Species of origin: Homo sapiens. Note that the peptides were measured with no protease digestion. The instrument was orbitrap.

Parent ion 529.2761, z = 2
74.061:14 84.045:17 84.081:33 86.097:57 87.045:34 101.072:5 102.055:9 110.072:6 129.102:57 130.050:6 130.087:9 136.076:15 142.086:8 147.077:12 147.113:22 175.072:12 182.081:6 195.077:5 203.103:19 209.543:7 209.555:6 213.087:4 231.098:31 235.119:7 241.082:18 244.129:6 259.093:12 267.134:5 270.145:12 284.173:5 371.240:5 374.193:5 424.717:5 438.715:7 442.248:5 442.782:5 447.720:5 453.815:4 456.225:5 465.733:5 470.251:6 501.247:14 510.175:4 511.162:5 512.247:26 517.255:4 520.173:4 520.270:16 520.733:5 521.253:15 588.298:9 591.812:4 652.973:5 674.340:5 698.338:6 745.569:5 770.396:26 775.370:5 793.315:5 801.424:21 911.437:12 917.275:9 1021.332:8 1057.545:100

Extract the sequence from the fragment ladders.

The uncharged mass of the precursor at m/z 529.2761 (2+) is 1056.538 Da.

Start at 19.018 (water plus a proton) and follow the y series from the C-terminus:
y1 147.113: +128.095 = K
y2 284.173: +137.060 = H
y3 470.251: +186.078 = W
y? 770.396: +300.145 = residues not identified by this step
Delta mass, final y ion to intact peptide (MH+): 287.15 = possibly M + R (order not shown)

Stepping through the b ions from the N-terminus, beginning from a proton (1.007):
b2 175.072: +174.065 = possibly A + C, or S + S (order not shown)
b? 588.298: +413.226 = residues not identified by this step
b? 911.437: +323.139 = possibly H + W (order not shown)
Interval from the last b ion to the full peptide (MH+ less H2O): 128.10 = K

Across the two ladders, b 175.072 to the complement of y 770.396: 113.08 = L/I

Putting the steps together: [174.065 Da]L[300.145 Da]WHK. This is not a full sequence. Leu and Ile weigh the same, so both are written L.

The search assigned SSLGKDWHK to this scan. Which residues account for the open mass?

174.065: SS, 174.064 by calculation
300.145: GKD, 300.143 by calculation
Calculated mass 1056.535 Da; observed 1056.538 Da.

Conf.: 99%
Matched peaks: 84.081 is Imm-K-NH3; 86.097 is Imm-L/I; 110.072 is Imm-H; 129.102 is y1-H2O+; 130.087 is y1-NH3+; 147.077 is a2+; 147.113 is y1+; 175.072 is b2+; 270.145 is b3-H2O+; 284.173 is y2+; 442.248 is y7++; 456.225 is b8++; 470.251 is y3+; 520.270 is precursor-H2O++; 588.298 is b6+; 770.396 is y6+; 911.437 is b8+; 1057.545 is precursor+